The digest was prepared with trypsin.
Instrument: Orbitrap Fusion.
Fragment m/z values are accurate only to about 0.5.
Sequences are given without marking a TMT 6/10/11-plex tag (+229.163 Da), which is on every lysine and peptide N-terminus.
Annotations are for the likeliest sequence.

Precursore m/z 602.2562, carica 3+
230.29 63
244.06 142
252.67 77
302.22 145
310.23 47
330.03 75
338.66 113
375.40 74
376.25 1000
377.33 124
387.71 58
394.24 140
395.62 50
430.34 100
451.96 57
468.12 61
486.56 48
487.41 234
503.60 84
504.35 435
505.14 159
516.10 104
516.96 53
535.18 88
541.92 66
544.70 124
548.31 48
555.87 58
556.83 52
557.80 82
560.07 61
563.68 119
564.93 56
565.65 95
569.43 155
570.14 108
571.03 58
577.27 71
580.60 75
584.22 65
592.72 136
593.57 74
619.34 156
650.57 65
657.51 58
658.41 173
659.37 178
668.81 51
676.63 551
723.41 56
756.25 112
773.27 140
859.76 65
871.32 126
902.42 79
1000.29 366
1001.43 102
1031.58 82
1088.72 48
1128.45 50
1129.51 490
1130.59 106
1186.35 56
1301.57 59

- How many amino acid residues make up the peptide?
  The peptide is 11 residues long.

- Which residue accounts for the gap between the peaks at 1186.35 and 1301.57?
  Gap 115.22: aspartate (D), residue mass 115.03.

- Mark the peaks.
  {"y1": 376.25, "y2": 504.35, "y2^2": 252.67, "y3": 619.34, "y3^2": 310.23, "y4^2": 338.66, "b4": 756.25, "b5": 871.32, "b6": 1000.29, "b7": 1129.51, "b7^2": 565.65, "b8": 1186.35, "b9": 1301.57, "y2-NH3": 487.41, "y4-H2O": 658.41, "y4-NH3": 659.37, "y5-H2O^2": 394.24, "b5-H3PO4": 773.27, "b6-H3PO4": 902.42, "b8-H3PO4^2": 544.70, "b7-H3PO4^2 or y7-H2O^2": 516.10, "y1 13C": 377.33, "b6 13C": 1001.43, "b7 13C": 1130.59}

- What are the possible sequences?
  {"DES[Phospho]DDEEGDQK": "99%"}

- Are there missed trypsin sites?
  Missed cleavages: none.

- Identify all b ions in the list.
  b4, b5, b6, b7, b8 and b9.

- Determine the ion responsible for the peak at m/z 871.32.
  The m/z 871.32 peak is b5, meaning the first 5 residues (DESDD), charge 1+.